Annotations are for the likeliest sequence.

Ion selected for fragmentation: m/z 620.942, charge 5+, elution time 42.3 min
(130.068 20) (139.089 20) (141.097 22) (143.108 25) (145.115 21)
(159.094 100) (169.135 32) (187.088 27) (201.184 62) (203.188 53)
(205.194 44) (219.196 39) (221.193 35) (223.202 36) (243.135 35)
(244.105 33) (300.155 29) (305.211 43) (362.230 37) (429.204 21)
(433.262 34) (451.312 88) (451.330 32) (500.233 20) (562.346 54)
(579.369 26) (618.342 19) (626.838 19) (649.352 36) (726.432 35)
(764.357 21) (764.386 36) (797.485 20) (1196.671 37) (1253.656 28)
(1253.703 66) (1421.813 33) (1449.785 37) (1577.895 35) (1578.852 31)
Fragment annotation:
* 159.094 = imm W
* 243.135 = int. LE
* 305.211 = intact tag
* 362.230 = b1
* 451.312 = y1
* 562.346 = y2-NH3
* 579.369 = y2
* 618.342 = b7-H2O(2+)
* 649.352 = b4
* 726.432 = y3
* 764.386 = b5
* 797.485 = y4
* 1196.671 = b6
* 1253.703 = b7
* 1577.895 = b11
Candidates, best first: {"(+304.21)-GATDDK(+304.21)GPVAGWLNALEAFQK(+304.21)": "90%"}
PTMs: an iTRAQ 8-plex tag on the N-terminus, an iTRAQ 8-plex tag on K6 and an iTRAQ 8-plex tag on K21 | Chemical formula: C119[13C]21H222N35[15N]3O40 | Calculated monoisotopic mass: 3099.7121 Da | Species: Felis catus | Residues the ladder does not order: A2-D4, P8-G11, W12-E17

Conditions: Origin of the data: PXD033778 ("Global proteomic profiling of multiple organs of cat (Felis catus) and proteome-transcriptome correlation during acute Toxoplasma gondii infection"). The specimen is from Felis catus. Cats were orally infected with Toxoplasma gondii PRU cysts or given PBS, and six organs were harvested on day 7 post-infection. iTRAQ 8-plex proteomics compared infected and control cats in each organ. Conditions of this sample: time: 7 days post-infection. Digested with trypsin. The mass spectrometer used for acquisition was TripleTOF 5600.